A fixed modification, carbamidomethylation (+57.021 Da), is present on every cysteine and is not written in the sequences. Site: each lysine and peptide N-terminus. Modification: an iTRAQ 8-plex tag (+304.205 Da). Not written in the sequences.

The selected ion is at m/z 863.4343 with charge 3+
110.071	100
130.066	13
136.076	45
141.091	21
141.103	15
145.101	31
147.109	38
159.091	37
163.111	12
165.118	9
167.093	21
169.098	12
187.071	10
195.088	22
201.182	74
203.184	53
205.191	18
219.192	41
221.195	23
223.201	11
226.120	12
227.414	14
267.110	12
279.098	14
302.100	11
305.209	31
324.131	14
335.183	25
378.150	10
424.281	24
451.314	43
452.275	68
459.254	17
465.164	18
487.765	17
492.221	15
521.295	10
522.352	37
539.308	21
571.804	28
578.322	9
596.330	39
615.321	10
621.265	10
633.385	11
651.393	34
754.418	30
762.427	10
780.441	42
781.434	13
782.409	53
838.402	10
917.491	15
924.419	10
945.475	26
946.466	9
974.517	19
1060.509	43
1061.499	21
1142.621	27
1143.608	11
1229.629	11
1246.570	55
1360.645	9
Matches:
* FSGWYDADLSPAGHEEAK (confidence 0.99)
Modified residues: only the fixed ones
Elemental formula: C103[13C]14H170N28[15N]2O36
Explained intensity: 65%
Observed mass: 2587.281 Da
Order taken from the database: A7-D8, P11-A12
Identified fragments:
451.31 y1+
522.35 y2+
651.39 y3+
780.44 y4+
917.49 y5+
459.25 y5++
974.52 y6+
487.77 y6++
1142.62 y8+
571.80 y8++
1229.63 y9+
615.32 y9++
452.28 b1+
539.31 b2+
596.33 b3+
782.41 b4+
945.48 b5+
1060.51 b6+
1246.57 b8+
633.39 y3-H2O+
762.43 y4-H2O+
521.30 b2-H2O+
578.32 b3-H2O+
424.28 a1+
754.42 a4+
167.09 internal GH-CO
169.10 internal PA
187.07 internal DA
195.09 internal GH
279.10 internal YD
324.13 internal GHE
492.22 internal PAGHE
110.07 imm H
136.08 imm Y
159.09 imm W
305.21 cleaved tag

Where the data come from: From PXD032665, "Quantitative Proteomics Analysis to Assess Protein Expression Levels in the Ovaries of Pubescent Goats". Derived from Capra hircus. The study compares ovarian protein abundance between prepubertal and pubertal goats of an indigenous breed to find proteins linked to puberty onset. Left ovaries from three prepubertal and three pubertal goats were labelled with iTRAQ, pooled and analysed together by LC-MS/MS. The peptides result from digestion with trypsin. Acquisition was done on Q Exactive HF.